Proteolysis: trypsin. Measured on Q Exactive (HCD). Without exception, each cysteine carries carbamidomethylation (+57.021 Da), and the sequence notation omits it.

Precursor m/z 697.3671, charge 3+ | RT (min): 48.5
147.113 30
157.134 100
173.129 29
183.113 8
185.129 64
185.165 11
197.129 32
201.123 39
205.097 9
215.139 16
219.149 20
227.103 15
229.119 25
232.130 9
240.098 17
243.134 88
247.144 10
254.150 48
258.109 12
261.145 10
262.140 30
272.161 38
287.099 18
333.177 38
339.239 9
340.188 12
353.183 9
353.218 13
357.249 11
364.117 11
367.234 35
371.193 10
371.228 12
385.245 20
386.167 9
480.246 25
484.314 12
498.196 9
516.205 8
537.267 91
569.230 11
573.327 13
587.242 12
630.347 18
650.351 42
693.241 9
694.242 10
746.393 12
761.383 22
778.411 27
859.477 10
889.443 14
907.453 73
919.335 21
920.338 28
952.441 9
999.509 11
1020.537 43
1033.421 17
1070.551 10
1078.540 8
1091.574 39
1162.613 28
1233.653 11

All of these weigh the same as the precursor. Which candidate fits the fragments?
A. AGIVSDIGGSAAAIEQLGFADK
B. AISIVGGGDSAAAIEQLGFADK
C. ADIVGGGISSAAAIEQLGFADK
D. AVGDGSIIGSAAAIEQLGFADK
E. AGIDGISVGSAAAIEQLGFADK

AISIVGGGDSAAAIEQLGFADK, listed as B.

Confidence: 0.99
Peak annotations: 147.113 y1; 262.140 y2; 333.177 y3; 480.246 y4; 537.267 y5; 650.351 y6; 778.411 y7; 907.453 y8; 1020.537 y9; 1091.574 y10; 1162.613 y11; 1233.653 y12; 185.129 b2; 272.161 b3; 385.245 b4; 484.314 b5; 999.509 b12; 1070.551 b13; 761.383 y7-NH3; 889.443 y8-H2O; 254.150 b3-H2O; 367.234 b4-H2O; 157.134 a2; 357.249 a4; 173.129 int IS-CO; 183.113 int IS-H2O; 201.123 int IS; 205.097 int GF; 215.139 int IE-CO; 240.098 int EQ-H2O; 243.134 int IE; 258.109 int EQ; 287.099 int GGGD; 353.183 int IEQ-H2O; 371.193 int IEQ